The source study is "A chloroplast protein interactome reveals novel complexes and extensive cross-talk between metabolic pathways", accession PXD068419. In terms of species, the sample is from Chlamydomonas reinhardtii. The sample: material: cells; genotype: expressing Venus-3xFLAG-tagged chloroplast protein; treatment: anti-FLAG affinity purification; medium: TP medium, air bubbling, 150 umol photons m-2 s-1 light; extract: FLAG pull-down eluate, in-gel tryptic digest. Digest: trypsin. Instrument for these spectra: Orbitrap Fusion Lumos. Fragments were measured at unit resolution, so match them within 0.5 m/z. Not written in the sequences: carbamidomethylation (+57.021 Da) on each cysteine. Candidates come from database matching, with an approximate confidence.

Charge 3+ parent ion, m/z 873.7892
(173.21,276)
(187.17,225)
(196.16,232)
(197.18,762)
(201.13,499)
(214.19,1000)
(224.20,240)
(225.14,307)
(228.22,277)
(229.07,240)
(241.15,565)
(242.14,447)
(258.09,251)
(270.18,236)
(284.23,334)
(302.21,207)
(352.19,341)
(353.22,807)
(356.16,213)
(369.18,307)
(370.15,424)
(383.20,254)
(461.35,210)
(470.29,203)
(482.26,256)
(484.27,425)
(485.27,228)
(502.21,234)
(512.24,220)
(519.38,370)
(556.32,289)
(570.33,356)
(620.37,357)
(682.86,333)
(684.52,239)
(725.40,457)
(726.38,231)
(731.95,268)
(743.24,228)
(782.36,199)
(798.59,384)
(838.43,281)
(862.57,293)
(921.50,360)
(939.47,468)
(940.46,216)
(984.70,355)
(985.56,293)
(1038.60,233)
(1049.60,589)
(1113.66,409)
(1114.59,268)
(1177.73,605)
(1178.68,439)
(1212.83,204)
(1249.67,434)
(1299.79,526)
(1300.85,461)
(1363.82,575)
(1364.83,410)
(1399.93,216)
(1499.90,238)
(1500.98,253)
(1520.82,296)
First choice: QLQEEDITVTVSVESVNKGGM[Oxidation]LVK
Estimated probability: 90%
Molecular formula: C111H191N29O41S
Precursor error: -0.6 ppm
Explained intensity: 35%
Bonds covered: 8 of 23
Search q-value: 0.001
Source protein: Ribosomal protein S1 homologue (S1, Q70DX8)
Residues whose order the peaks leave open: Q1-Q3, E4-D6, I7-V9, S12-V13, E14-V16, N17-K18, G19-K24
Labelled peaks:
214.19	a2
224.20	b2-H2O
228.22	y2-H2O
352.19	b3-H2O
370.15	b3
482.26	b4-NH3
620.37	y6
682.86	y13(2+)
725.40	b6-H2O
726.38	b6-H2O M+1
731.95	y14(2+)
743.24	b6
782.36	y15(2+)
838.43	b7-H2O
862.57	y8
939.47	y18(2+) or b8-H2O
1038.60	b9-H2O
1177.73	y11
1178.68	y11 M+1
1363.82	y13
1364.83	y13 M+1